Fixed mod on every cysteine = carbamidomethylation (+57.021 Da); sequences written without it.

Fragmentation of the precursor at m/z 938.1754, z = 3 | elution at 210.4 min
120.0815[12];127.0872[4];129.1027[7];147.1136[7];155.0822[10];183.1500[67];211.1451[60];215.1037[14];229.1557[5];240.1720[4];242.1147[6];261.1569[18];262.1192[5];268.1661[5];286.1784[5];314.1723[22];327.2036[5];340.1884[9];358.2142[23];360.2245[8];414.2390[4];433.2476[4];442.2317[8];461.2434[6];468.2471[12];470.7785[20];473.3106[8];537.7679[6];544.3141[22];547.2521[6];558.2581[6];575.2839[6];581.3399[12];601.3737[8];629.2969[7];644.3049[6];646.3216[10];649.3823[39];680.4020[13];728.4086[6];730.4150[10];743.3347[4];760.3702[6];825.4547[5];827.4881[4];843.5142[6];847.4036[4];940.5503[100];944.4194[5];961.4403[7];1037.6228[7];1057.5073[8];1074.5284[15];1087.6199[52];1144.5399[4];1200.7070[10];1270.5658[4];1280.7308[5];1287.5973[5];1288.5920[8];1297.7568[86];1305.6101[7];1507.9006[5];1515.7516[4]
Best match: VDVFNANSNLSSGPLPIFPLEQLVNK (0.99)
PTMs: none
Calculated monoisotopic mass: 2811.4807 Da
Precursor error: +8.4 ppm
Matched intensity: 90%
Backbone bonds with an ion: 20 of 25
Source protein: Villin-1 (VIL1, P09327)
Position in protein: 750-775
Matched peaks:
147.1136 y1
261.1569 y2
360.2245 y3
473.3106 y4
601.3737 y5
730.4150 y6
940.5503 y8
470.7785 y8^2+
1087.6199 y9
544.3141 y9^2+
1200.7070 y10
1297.7568 y11
649.3823 y11^2+
1507.9006 y13
215.1037 b2
314.1723 b3
461.2434 b4
575.2839 b5
646.3216 b6
760.3702 b7
847.4036 b8
961.4403 b9
1074.5284 b10
1305.6101 b13
1515.7516 b15
129.1027 y1-H2O
1280.7308 y11-NH3
558.2581 b5-NH3
629.2969 b6-NH3
743.3347 b7-NH3
944.4194 b9-NH3
1057.5073 b10-NH3
1144.5399 b11-NH3
1287.5973 b13-H2O
1288.5920 b13-NH3
286.1784 a3
433.2476 a4
127.0872 internal GP-CO
155.0822 internal GP
183.1500 internal PL-CO
211.1451 internal PL
242.1147 internal SGP
262.1192 internal FN
268.1661 internal GPL
327.2036 internal LVN
340.1884 internal PLE
358.2142 internal PIF
468.2471 internal PLEQ
680.4020 internal PLEQLV
120.0815 Imm-F

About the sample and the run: The sample derives from Homo sapiens. Recorded for this sample: method: Q Exactive, LC-MS/MS. The sample was digested using trypsin. Method used for fragmentation: HCD.